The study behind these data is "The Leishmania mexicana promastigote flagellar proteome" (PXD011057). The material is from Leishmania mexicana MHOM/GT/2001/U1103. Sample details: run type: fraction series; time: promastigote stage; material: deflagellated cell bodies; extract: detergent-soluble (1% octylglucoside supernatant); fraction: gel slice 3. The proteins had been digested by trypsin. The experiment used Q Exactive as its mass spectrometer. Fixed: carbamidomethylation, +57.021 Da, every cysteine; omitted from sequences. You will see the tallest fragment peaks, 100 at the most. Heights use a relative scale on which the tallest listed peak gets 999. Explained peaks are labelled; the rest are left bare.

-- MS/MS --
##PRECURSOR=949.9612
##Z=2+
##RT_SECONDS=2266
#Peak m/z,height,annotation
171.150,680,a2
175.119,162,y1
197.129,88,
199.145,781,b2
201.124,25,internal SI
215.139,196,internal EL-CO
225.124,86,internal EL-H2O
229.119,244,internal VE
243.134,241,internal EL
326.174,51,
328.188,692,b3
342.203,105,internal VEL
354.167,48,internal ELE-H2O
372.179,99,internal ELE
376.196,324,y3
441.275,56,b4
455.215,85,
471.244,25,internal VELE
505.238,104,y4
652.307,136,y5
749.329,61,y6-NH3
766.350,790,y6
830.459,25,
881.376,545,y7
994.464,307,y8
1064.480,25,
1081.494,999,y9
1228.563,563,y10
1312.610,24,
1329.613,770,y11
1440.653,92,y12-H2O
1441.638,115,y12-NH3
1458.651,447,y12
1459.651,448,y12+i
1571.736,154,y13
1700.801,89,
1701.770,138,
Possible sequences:
#1 VVELETFSIDNFESNR - very high, 99%
Chemical formula: C83H127N21O30 | Calculated monoisotopic mass: 1897.9058 Da | Precursor error: +1.1 ppm | Cleavages seen: 13 of 15 | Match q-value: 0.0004 | Stretches of unproven order: S14-N15